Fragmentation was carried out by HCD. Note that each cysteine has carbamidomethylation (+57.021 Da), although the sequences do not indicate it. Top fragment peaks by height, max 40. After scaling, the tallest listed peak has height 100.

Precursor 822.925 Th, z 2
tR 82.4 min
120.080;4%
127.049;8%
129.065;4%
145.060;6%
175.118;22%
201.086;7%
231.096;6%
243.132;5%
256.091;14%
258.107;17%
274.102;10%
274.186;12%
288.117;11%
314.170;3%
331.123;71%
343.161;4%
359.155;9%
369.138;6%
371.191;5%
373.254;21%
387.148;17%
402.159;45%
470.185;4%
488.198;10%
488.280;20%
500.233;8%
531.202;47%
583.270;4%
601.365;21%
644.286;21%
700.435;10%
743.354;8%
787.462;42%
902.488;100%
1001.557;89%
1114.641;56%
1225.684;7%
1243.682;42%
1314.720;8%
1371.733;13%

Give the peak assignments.
902.49: y(8)
1001.56: y(9)
331.12: b(3)
1114.64: y(10)
531.20: b(5)
402.16: b(4)
1243.68: y(11)
787.46: y(7)
175.12: y(1)
373.25: y(3)
601.37: y(5)
644.29: b(6)
488.28: y(4)
258.11: EGA internal
387.15: EGAE internal
256.09: b(2)-H2O
1371.73: y(13)
274.19: y(2)
274.10: b(2)
700.44: y(6)
743.35: b(7)
1314.72: y(12)
201.09: AE internal
145.06: b(1)
243.13: EL internal
371.19: GAEL internal
129.07: GA internal
314.17: AEL internal

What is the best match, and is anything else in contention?
1. (carb)-TEGAELVDSVLDVVR: firm

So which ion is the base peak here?
The signal at m/z 902.488 corresponds to y(8), namely the last 8 residues (DSVLDVVR), charge 1+.

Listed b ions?
b1, b2, b3, b4, b5, b6 and b7.

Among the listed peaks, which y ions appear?
y1, y2, y3, y4, y5, y6, y7, y8, y9, y10, y11, y12 and y13.